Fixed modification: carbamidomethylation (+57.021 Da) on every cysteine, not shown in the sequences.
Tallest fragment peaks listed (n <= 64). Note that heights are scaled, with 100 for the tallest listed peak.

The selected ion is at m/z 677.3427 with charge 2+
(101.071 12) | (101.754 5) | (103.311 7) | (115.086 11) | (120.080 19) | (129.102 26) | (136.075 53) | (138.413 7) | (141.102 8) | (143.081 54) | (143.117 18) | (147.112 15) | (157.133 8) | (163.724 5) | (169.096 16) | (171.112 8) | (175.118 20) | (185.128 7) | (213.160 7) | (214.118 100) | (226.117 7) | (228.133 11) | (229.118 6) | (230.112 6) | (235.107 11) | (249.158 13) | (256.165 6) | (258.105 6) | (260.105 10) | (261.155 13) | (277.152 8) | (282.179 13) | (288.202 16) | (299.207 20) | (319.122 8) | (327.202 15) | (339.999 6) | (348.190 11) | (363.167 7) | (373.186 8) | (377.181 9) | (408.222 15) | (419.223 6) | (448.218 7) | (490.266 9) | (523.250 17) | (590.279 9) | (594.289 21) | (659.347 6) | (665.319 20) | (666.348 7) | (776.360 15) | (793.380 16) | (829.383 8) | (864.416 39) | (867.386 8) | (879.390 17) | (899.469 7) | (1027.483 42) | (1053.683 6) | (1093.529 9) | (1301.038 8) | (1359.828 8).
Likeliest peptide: AAALYAQAADFNK [99%]
Mods: none; Theoretical neutral mass: 1352.6725 Da; Mass error: -1.2 ppm; Intensity explained: 68%; Bonds covered: 11 of 12; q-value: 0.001; Termini: one end was not made by the enzyme; Order taken from the database: none
Fragment assignments: 214.12 (b3) | 143.08 (b2) | 136.08 (Imm-Y) | 1027.48 (y9) | 864.42 (y8) | 129.10 (y1-18) | 594.29 (y5) | 299.21 (a4) | 665.32 (y6) | 120.08 (Imm-F) | 523.25 (y4) | 793.38 (y7) | 327.20 (b4) | 147.11 (y1) | 776.36 (y7-17) | 408.22 (y3) | 261.16 (y2) | 249.16 (internal LY-28) | 101.07 (Imm-Q) | 235.11 (internal YA) | 348.19 (internal ALY) | 115.09 (a2) | 1093.53 (b11) | 490.27 (b5) | 157.13 (internal AL-28) | 277.15 (internal LY) | 363.17 (internal YAQ) | 185.13 (internal AL) | 258.11 (internal AAD) | 256.17 (internal AAL)

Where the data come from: Recorded for this sample: organism: bacterioplankton community (unclassified bacteria); material: seawater, 0.2-3 µm filter fraction (free-living bacteria); setting: coastal North Sea, 1 m depth, spring phytoplankton bloom; time: sampling day 7; time of day: 9 pm (late); fraction: gel slice 19. Proteins were subjected to digestion with trypsin. Acquisition details: instrument Q Exactive, fragmentation HCD.